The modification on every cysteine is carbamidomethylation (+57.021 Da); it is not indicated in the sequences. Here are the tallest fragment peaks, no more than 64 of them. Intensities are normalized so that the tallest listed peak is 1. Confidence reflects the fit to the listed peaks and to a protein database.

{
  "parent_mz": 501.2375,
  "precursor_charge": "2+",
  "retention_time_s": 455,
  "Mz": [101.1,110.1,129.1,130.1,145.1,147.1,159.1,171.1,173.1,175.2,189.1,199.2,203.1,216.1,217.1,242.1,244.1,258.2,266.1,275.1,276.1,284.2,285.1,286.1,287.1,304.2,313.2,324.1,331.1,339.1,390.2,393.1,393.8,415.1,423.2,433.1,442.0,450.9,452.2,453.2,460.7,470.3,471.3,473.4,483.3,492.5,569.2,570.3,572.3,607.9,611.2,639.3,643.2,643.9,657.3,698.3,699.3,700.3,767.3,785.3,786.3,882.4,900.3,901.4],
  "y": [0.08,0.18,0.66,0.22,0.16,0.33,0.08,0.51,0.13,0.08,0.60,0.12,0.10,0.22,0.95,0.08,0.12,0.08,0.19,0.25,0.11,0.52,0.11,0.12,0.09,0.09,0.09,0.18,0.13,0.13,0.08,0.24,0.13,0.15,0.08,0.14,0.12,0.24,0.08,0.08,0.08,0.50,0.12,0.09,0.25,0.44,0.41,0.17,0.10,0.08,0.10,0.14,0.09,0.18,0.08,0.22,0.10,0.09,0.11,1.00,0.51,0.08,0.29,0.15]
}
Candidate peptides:
1. TDSEVWHK: near certain, 99%
Calculated mass: 1000.4614 Da; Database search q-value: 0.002; Protein match: Titin (TTN, Q8WZ42); Protein positions: 14752-14759; Species: Homo sapiens
Interpreted peaks: 147.1: y1, 284.2: y2, 470.3: y3, 569.2: y4, 698.3: y5, 785.3: y6, 900.3: y7, 450.9: y7²⁺, 217.1: b2, 304.2: b3, 433.1: b4, 129.1: y1-H2O, 266.1: y2-H2O, 452.2: y3-H2O, 882.4: y7-H2O, 199.2: b2-H2O, 286.1: b3-H2O, 415.1: b4-H2O, 189.1: a2, 492.5: precursor-H2O²⁺, 110.1: H immonium, 159.1: W immonium, 471.3: y3+i, 570.3: y4+i, 699.3: y5+i, 786.3: y6+i, 901.4: y7+i

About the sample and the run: Material from Homo sapiens was analysed. For digestion, trypsin was used. Instrument: Orbitrap Fusion Lumos, HCD. Low-resolution MS/MS; allow 0.5 m/z on fragment masses.